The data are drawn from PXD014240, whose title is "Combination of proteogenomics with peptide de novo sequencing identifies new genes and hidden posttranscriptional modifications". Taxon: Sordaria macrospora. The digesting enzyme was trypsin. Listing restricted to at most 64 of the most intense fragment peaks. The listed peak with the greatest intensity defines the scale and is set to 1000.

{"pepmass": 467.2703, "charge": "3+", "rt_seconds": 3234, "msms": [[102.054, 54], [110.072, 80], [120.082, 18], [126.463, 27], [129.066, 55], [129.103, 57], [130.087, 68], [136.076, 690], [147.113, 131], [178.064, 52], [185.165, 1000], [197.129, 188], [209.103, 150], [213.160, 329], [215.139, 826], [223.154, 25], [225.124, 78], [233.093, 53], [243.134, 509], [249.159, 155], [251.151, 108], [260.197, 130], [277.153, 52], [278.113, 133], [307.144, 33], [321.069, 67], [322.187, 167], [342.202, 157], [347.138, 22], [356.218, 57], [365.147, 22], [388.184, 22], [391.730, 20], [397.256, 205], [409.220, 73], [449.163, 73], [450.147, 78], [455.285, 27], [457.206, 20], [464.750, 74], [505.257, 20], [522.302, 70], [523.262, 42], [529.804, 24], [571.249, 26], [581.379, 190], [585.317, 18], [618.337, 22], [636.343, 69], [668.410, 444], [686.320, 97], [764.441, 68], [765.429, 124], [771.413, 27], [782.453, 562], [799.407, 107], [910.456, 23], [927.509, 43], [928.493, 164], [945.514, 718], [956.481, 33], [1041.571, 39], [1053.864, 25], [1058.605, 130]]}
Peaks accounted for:
mz,ion
147.113,y1 +K
260.197,y2 +L
397.256,y3 +H
581.379,y5 +IA
668.410,y6 +S
782.453,y7 +N
391.730,y7++
945.514,y8 +Y
1058.605,y9 +I
529.804,y9++
213.160,b2 +VL
342.202,b3 +E
455.285,b4 +I
129.103,y1-H2O
130.087,y1-NH3
764.441,y7-H2O
765.429,y7-NH3
927.509,y8-H2O
928.493,y8-NH3
464.750,y8-NH3++
1041.571,y9-NH3
585.317,y10-H2O++
618.337,b11-H2O++
185.165,a2
209.103,internal AH
215.139,internal LE-CO
223.154,internal HL-CO
225.124,internal LE-H2O
243.134,internal LE
249.159,internal IY-CO
251.151,internal HL
277.153,internal IY
278.113,internal YN
322.187,internal IAH
347.138,internal YNS-H2O
356.218,internal LEI
365.147,internal YNS
409.220,internal SIAH
102.054,E immonium
110.072,H immonium
136.076,Y immonium
Top candidate: VLEIYNSIAHLK (0.99)
Modified residues: none
Formula: C65H106N16O18
Calculated monoisotopic mass: 1398.7871 Da
Mass error: +1.4 ppm
Explained intensity: 87%
Cleavages seen: 9 of 11
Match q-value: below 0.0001
Source protein: Uncharacterized protein (SMACR_02808, A0A8S8ZZA8)
Taxon: Sordaria macrospora
Measured neutral mass: 1398.789 Da